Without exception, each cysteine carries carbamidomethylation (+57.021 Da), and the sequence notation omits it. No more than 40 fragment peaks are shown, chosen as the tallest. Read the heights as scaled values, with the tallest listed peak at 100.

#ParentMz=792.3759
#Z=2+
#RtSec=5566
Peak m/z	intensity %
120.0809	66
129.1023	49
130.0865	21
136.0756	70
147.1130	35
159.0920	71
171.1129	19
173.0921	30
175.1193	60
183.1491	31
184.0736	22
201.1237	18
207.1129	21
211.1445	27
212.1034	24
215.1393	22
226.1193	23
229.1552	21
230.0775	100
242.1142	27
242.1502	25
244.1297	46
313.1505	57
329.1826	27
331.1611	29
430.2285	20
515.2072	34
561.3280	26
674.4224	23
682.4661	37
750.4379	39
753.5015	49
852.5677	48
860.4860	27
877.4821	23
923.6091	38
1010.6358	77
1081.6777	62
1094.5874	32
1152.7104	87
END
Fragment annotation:
* 147.1130 = y1 +K
* 561.3280 = y5
* 860.4860 = y7 +WL
* 1094.5874 = y9 +SF
* 230.0775 = b2 +DN
* 129.1023 = y1-H2O
* 130.0865 = y1-NH3
* 120.0809 = imm F
* 159.0920 = imm W
Assignment: DNMESFWLAETLK
Confidence: good, 90%
Alternatives: none
Formula: C71H106N16O23S; Theoretical neutral mass: 1582.7337 Da; Precursor error: +2.2 ppm; Bond coverage: 5 of 12; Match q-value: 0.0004; Measured neutral mass: 1582.737 Da; Order not shown by the fragments: D1-N2, M3-E4, S5-F6, W7-L8, A9-L12

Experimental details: The sample originates from Sporothrix sp. The protease here was trypsin. The fragmentation method was HCD, and the measurements were made on Orbitrap Exploris 480.